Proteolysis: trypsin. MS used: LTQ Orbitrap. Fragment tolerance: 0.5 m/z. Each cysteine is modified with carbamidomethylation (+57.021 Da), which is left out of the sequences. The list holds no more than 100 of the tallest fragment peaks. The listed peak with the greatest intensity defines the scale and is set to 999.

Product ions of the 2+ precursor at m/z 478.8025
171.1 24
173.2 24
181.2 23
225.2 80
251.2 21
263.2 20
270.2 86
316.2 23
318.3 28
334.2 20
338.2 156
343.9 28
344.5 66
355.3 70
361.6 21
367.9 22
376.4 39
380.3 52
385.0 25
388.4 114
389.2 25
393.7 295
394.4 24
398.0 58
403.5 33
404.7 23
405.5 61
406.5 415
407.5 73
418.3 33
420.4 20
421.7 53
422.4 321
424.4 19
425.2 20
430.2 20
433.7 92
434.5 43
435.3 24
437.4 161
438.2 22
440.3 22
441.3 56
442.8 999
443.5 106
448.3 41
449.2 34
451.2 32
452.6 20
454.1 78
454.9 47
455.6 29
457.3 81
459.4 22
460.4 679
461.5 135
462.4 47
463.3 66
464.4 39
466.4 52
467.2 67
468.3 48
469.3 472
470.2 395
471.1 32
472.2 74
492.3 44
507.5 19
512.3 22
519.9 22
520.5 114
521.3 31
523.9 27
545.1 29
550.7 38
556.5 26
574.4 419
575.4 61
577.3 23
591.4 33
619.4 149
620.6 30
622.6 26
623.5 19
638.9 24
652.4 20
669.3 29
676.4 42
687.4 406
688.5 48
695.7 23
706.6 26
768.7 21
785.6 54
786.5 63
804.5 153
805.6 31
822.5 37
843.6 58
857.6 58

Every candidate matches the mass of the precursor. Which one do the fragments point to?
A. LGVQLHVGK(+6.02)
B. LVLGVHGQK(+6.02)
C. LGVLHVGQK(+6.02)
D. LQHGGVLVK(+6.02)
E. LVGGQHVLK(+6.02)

Best fit: C
b and y ions matched: 10 for A, 8 for B, 15 for C, 5 for D and 7 for E.

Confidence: 0.99
Interpreted peaks: 171.1 (b2), 263.2 (y2-H2O), 270.2 (b3), 338.2 (y3), 393.7 (y7²⁺ or b8-H2O²⁺), 422.4 (y8²⁺), 437.4 (y4), 438.2 (y4 M+1), 469.3 (precursor-H2O²⁺), 520.5 (b5), 521.3 (b5 M+1), 574.4 (y5), 575.4 (y5 M+1), 619.4 (b6), 620.6 (b6 M+1), 676.4 (b7), 687.4 (y6), 688.5 (y6 M+1), 804.5 (b8), 805.6 (b8 M+1), 843.6 (y8)